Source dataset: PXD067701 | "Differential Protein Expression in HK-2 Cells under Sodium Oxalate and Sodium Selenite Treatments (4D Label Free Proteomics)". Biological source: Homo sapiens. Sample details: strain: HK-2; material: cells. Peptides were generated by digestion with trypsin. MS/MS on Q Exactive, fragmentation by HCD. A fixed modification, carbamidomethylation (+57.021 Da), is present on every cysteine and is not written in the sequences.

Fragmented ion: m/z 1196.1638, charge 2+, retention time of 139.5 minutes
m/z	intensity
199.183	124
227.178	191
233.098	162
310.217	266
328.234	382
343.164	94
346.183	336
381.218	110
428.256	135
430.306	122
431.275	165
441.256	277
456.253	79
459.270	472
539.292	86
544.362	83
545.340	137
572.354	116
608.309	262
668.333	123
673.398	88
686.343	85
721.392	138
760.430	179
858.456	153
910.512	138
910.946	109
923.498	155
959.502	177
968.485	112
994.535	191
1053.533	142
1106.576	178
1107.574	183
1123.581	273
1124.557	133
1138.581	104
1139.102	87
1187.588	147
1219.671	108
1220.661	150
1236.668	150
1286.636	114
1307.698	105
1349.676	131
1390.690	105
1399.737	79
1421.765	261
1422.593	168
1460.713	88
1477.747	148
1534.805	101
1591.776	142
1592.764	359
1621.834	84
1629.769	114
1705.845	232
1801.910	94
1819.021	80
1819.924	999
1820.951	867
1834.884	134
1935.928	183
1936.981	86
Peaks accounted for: y4 (430.306), y5 (545.340), y7 (673.398), y8 (760.430), y9 (923.498), y10 (994.535), y11 (1123.581), y12 (1236.668), y13 (1307.698), y14 (1421.765), y15 (1534.805), b2 (227.178), b4 (459.270), b5 (572.354), b3-H2O (310.217), b4-H2O (441.256), a2 (199.183), a4 (431.275), a5 (544.362), int. ITM (346.183)
Best hit: IITMLPTSINAIEAYSGAN[Deamidated]GILK - 98%
Theoretical neutral mass: 2390.2767 Da; Backbone bonds with an ion: 14 of 22; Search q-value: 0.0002; Protein match: 3-hydroxyisobutyrate dehydrogenase, mitochondrial (HIBADH, P31937); Taxon: Homo sapiens; Neutral mass: 2390.313 Da; Residues whose order the peaks leave open: T3-M4, P6-S8, G17-A18, G20-K23